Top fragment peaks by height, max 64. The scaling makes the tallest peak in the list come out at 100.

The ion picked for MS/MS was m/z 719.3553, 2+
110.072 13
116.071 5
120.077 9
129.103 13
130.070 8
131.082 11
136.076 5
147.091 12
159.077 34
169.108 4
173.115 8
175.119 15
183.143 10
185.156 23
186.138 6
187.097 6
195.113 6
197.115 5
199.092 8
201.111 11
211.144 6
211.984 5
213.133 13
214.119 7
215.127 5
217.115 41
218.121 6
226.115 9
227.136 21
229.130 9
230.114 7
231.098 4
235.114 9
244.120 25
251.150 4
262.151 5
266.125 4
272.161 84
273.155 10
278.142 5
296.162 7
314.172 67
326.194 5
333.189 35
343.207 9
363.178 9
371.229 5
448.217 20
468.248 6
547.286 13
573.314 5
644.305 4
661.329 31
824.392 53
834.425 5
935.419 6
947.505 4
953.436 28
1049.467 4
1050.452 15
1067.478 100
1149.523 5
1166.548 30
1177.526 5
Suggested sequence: SALVNEYNVDASR
Certainty: 99%
Modifications: none; Elemental formula: C60H96N18O23; Calculated mass: 1436.6896 Da; Mass error: +4.5 ppm; Intensity explained: 54%; Cleavages seen: 11 of 12; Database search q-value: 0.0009; Taxon: Acinetobacter junii; Order not fixed by the main ion series: S1-A2
Fragment annotation: a2+ 131.082, imm Y 136.076, b2+ 159.077, y1+ 175.119, VN internal 214.119, y2+ 262.151, b3+ 272.161, y3+ 333.189, b4+ 371.229, y4+ 448.217, b5-NH3+ 468.248, y5+ 547.286, y6-NH3+ 644.305, y6+ 661.329, y7+ 824.392, y8-H2O+ 935.419, y8+ 953.436, y9-H2O+ 1049.467, y9-NH3+ 1050.452, y9+ 1067.478, y10-NH3+ 1149.523, y10+ 1166.548

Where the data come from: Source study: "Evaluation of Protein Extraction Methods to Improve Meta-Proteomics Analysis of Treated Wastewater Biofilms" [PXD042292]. Digested with trypsin. The experiment used Q Exactive HF as its mass spectrometer.